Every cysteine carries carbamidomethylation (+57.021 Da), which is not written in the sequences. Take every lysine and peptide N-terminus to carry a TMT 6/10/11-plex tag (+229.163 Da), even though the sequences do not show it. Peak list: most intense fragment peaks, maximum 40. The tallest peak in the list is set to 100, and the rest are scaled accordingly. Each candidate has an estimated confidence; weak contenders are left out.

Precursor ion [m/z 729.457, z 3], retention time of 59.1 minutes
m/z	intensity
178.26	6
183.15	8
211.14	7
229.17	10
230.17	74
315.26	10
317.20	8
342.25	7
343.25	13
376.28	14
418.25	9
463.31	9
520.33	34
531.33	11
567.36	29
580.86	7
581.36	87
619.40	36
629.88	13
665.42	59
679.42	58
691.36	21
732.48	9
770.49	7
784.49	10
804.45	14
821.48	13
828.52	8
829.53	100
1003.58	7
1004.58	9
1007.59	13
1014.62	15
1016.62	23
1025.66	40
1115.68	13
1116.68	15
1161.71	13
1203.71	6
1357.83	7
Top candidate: STLCLKPVPIVGSK (0.99)
Modified residues: only the fixed ones
Elemental formula: C91[13C]12H179N20[15N]3O25S
Calculated mass: 2185.3477 Da
Share of listed intensity explained: 69%
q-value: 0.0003
Precursor neutral mass: 2185.349 Da
Order taken from the database: none
Annotation: 183.15 = int(PI-CO), 211.14 = int(PI), 230.17 = tag ion, 317.20 = b1, 376.28 = y1, 418.25 = b2, 463.31 = y2, 520.33 = y3, 531.33 = b3, 581.36 = b6++, 619.40 = y4, 629.88 = b7++, 679.42 = b8++, 691.36 = b4, 732.48 = y5, 784.49 = b10++, 804.45 = b5, 828.52 = y11++, 829.53 = y6, 1025.66 = y8, 1161.71 = b6, 1357.83 = b8

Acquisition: In terms of species, the sample is from Cricetulus griseus. Conditions of this sample: tmt channels: CHO-K1-IgG cells, CHL-YN-IgG cells, lung tissue (triplicates); fraction: 23. Protease used: trypsin. Data were collected with HCD fragmentation on Orbitrap Fusion Lumos.